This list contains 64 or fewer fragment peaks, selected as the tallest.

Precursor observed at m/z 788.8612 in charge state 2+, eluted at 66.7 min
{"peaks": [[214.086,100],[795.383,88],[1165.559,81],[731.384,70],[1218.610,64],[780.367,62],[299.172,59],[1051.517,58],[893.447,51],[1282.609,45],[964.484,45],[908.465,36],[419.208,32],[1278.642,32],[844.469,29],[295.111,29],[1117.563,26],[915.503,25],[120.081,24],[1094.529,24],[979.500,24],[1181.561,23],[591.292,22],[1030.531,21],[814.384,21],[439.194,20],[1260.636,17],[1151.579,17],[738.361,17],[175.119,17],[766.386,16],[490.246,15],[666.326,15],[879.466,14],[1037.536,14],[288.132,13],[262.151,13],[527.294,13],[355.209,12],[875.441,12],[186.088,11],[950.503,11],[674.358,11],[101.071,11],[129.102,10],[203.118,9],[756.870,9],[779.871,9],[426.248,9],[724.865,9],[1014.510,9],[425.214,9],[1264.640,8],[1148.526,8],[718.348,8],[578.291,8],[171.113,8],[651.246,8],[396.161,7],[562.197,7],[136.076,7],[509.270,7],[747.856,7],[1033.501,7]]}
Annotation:
y1 +R 175.12
y3 +PM[+15.9949] 419.21
y4 +A 490.25
y5 +T 591.29
y6 +F 738.36
y7 +G 795.38
y8 +L 908.47
y9 +A 979.50
y10 +D 1094.53
y11 +S 1181.56
y12 +T 1282.61
b2 +FM[+15.9949] 295.11
b3 +T 396.16
y3-CH4SO 355.21
y4-CH4SO 426.25
y5-CH4SO 527.29
y6-CH4SO 674.36
y7-CH4SO 731.38
y8-CH4SO 844.47
y9-CH4SO 915.50
y10-CH4SO 1030.53
y11-CH4SO 1117.56
y12-CH4SO 1218.61
b6-H2O 651.25
imm. F 120.08
Sequences that fit:
1. FM[+15.9949]TSDALGFTAPM[+15.9949]R (confident)
Formula: C68H105N17O22S2 | Precursor mass error: +1.1 ppm | Matched intensity: 45% | Cleavages seen: 11 of 13 | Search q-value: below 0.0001 | Observed mass: 1575.708 Da | Order not fixed by the main ion series: F1-M2, P12-M13

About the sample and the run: Material from Lathyrus oleraceus was analysed. Digestion of the proteins employed trypsin. Spectra from Orbitrap Eclipse.